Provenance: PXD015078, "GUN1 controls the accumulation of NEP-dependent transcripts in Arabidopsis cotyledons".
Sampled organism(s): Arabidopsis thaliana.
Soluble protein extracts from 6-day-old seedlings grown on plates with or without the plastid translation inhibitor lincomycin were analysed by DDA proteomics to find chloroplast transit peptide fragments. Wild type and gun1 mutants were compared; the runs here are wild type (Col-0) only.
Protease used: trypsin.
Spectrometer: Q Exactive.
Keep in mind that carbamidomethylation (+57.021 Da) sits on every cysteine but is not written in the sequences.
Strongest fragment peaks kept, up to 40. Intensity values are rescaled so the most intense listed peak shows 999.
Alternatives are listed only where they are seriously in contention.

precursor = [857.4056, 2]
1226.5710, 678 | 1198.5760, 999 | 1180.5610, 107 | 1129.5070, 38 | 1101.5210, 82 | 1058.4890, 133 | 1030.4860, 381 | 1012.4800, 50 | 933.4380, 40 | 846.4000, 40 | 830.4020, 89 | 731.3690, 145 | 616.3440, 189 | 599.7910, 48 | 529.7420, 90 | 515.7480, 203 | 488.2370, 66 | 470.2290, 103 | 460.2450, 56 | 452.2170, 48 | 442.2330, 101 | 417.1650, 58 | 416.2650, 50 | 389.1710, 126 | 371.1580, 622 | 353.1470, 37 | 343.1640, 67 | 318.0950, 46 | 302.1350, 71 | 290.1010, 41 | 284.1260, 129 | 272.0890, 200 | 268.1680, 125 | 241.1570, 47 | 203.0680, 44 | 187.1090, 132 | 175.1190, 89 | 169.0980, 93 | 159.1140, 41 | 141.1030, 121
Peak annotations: 159.1140 = a2, 169.0980 = b2-H2O, 175.1190 = y1, 187.1090 = b2, 203.0680 = int(SD), 268.1680 = int(VPA), 284.1260 = b3-H2O, 302.1350 = b3, 318.0950 = int(SDS[Formyl]), 371.1580 = int(APSD), 389.1710 = a4, 416.2650 = y3, 417.1650 = b4, 442.2330 = int(AEQL), 515.7480 = y9++, 599.7910 = y11++, 616.3440 = y5, 731.3690 = y6, 846.4000 = y7, 933.4380 = y8, 1012.4800 = y9-H2O, 1030.4860 = y9, 1101.5210 = y10, 1180.5610 = y11-H2O, 1198.5760 = y11
Assignment: VSDS[Formyl]VPAPSDDAEQLR
Assignment confidence: very low, 30%
Other possibilities: none found
Observed mass: 1712.797 Da